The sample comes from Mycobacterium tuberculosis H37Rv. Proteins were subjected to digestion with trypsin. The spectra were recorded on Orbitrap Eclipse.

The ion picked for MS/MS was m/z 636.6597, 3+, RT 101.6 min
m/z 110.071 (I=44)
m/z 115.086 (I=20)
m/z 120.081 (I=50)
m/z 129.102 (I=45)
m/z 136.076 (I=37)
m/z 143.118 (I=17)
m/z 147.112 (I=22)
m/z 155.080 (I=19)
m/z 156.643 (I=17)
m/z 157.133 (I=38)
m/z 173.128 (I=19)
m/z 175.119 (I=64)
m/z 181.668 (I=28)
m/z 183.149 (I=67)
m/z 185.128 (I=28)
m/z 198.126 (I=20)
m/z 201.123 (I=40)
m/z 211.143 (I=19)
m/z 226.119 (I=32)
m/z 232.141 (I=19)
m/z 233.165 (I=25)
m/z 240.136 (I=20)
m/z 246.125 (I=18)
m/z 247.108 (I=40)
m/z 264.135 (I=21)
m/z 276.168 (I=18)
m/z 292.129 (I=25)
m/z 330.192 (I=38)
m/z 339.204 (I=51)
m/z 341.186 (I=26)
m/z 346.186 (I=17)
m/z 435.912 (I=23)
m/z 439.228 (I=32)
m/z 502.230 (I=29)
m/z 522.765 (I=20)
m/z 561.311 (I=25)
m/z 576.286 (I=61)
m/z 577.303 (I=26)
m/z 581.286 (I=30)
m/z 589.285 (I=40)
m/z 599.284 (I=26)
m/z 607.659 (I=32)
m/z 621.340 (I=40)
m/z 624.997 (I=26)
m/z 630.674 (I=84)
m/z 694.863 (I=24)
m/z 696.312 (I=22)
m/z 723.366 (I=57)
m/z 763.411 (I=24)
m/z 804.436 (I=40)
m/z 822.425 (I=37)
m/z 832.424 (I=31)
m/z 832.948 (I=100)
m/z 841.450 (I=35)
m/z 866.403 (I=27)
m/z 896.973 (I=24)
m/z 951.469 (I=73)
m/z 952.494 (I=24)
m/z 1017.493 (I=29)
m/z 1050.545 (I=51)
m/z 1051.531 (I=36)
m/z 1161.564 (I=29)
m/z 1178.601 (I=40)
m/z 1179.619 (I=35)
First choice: QYVEPIQVEVFHYTR, 0.99
Elemental formula: C89H130N22O25; Calculated mass: 1906.9577 Da; Cleavages seen: 11 of 14; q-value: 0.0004; From protein: Probable conserved ATP-binding protein ABC transporter (Rv3197, O53343); Position in protein: 361-375; Residues the ladder does not order: Q1-Y2, V3-E4, P5-I6
Labelled peaks:
ion	m/z
y1	175.12
y2	276.17
y3	439.23
y4	576.29
y5	723.37
y6	822.43
y7	951.47
y8	1050.55
y9	1178.60
y11(2+)	694.86
b2	292.13
y9-NH3	1161.56
y9-NH3(2+)	581.29
b4-H2O	502.23
b5-H2O	599.28
a2	264.14
internal-PIQ	339.20
imm. H	110.07
imm. F	120.08
imm. Y	136.08